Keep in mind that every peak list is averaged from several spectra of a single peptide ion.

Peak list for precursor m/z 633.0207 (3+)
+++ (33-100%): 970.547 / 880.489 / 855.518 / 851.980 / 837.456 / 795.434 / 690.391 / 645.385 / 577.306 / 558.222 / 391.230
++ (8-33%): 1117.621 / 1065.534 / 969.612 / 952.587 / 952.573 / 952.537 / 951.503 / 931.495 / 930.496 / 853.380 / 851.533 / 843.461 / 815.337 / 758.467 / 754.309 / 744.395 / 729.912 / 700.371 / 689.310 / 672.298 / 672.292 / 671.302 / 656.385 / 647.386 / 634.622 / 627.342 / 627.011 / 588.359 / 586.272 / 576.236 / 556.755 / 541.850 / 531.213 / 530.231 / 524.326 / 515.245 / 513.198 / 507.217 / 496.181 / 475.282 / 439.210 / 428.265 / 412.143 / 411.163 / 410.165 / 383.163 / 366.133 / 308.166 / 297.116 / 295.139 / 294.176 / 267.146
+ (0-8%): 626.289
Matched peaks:
880.489: y15^2
795.434: y13^2
851.980: y14^2
729.912: y12^2
627.342: precursor-17^3
815.337: b7
541.850: y9^2
428.265: y3
656.385: y11^2
627.011: precursor-18^3
439.210: b4
952.587: y8-17
308.166: b3
969.612: y8
515.245: b9^2
556.755: b10-18^2
843.461: y14-17^2
586.272: b5
851.533: y7-17
524.326: y4-17
647.386: y11-18^2
Top hit: HGIMFNDITTLLLRPR, 99%
PTMs: none
Chemical formula: C85H141N25O22S
Calculated mass: 1896.0404 Da
Explained intensity: 32%

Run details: The specimen is from Zea mays. Peptides were fragmented with CID.